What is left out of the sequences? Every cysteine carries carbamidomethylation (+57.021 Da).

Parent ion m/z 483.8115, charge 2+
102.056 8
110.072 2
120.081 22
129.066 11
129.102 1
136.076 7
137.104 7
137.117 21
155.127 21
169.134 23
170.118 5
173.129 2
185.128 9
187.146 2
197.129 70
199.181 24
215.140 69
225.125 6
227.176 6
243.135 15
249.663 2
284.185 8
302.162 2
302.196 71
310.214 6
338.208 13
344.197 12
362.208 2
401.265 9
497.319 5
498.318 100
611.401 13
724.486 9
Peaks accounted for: 102.06 (a1), 120.08 (immonium F), 137.12 (y1-18), 155.13 (y1), 169.13 (int PV-28), 197.13 (int PV), 199.18 (int IL-28), 215.14 (a2), 225.13 (b2-18), 227.18 (int IL), 243.14 (b2), 249.66 (y4^2), 284.19 (y2-18), 302.20 (y2), 310.21 (int IPV), 338.21 (b3-18), 344.20 (int PVF), 401.27 (y3), 498.32 (y4), 611.40 (y5), 724.49 (y6)
Plausible peptides: {"EILIPVFK(+8.01)": 0.99}
Theoretical neutral mass: 965.6041 Da
Precursor error: +4.5 ppm
Matched intensity: 91%
Bonds covered: 6 of 7
Protein: ATP-citrate synthase (ACLY, P53396)
Position in protein: 547-554
Observed mass: 965.608 Da

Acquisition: The sample: organism: Homo sapiens; hepatitis C virus; strain: Huh7.5; material: cell lysate streptavidin pull-down; extract: biotinylated proteins, streptavidin enrichment, in-gel trypsin digest. The digesting enzyme was trypsin. The spectra come from Q Exactive, and fragmentation was by HCD.